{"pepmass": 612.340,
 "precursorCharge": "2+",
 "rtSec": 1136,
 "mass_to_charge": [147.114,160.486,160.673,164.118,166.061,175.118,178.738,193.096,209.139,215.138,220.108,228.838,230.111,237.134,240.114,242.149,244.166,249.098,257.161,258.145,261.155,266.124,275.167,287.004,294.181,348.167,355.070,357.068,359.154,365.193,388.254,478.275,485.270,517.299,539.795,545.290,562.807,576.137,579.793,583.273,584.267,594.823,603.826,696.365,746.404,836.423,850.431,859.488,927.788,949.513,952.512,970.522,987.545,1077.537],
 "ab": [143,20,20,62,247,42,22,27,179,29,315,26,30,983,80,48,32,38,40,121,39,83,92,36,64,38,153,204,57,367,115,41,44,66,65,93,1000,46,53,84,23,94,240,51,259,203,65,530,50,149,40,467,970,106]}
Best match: VHQLTQELQK, probability 0.99
Mods: none | Formula: C53H90N16O17 | Monoisotopic mass: 1222.6670 Da | Cleavages seen: 8 of 9 | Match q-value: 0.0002 | Order taken from the database: T5-Q6
Identified fragments:
- 147.114: y1
- 209.139: a2
- 215.138: int. LT
- 230.111: int. TQ
- 237.134: b2
- 242.149: int. QL
- 257.161: y2-18
- 258.145: y2-17
- 266.124: int. HQ
- 348.167: b3-17
- 359.154: int. TQE
- 365.193: b3
- 388.254: y3
- 478.275: b4
- 485.270: y8-18(2+)
- 517.299: y4
- 562.807: y9(2+)
- 603.826: precursor-17(2+)
- 746.404: y6
- 836.423: b7
- 859.488: y7
- 949.513: b8
- 970.522: y8-17
- 987.545: y8

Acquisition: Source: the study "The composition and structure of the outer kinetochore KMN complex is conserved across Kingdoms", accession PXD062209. The sample analysed here came from Arabidopsis thaliana. Arabidopsis cell cultures expressing GSrhino-tagged baits; GSrhino affinity pull-down, on-bead tryptic digestion; LC-MS/MS on Q Exactive; NSAF-based filtering against a control AP-MS dataset. Experimental condition: material: cell suspension culture; extract: GSrhino affinity purification, on-bead digest. Proteins were cut into peptides with trypsin. Acquired on Q Exactive.